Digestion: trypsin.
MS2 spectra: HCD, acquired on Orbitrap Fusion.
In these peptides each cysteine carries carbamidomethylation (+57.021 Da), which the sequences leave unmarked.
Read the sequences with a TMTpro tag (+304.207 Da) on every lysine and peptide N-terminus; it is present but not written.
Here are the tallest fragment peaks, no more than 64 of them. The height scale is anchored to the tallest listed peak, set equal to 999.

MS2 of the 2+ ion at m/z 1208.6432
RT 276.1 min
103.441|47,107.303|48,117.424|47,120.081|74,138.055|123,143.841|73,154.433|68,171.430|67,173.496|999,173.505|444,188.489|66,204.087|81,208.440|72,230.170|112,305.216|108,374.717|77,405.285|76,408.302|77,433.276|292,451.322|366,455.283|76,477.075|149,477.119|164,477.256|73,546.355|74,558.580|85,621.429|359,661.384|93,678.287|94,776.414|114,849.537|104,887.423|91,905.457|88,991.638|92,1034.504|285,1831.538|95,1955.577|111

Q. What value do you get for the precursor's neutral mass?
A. Neutral mass: 2415.272 Da; formula: (m/z − 1.00728) × 2.

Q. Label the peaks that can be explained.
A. y1 at 451.322, y3 at 621.429, y5 at 849.537, b1 at 433.276, b2 at 546.355, b3 at 661.384, b4 at 776.414, b5 at 905.457, b6 at 1034.504, a1 at 405.285, imm(F) at 120.081, whole tag at 305.216

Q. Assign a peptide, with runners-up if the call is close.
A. QLDDEEVSEFALDGLK
Certainty: 99%
Not ruled out: -

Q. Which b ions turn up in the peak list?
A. b1, b2, b3, b4, b5 and b6.

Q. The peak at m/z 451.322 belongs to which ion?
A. That peak, m/z 451.322, is y1: the last residue (K), charge 1+.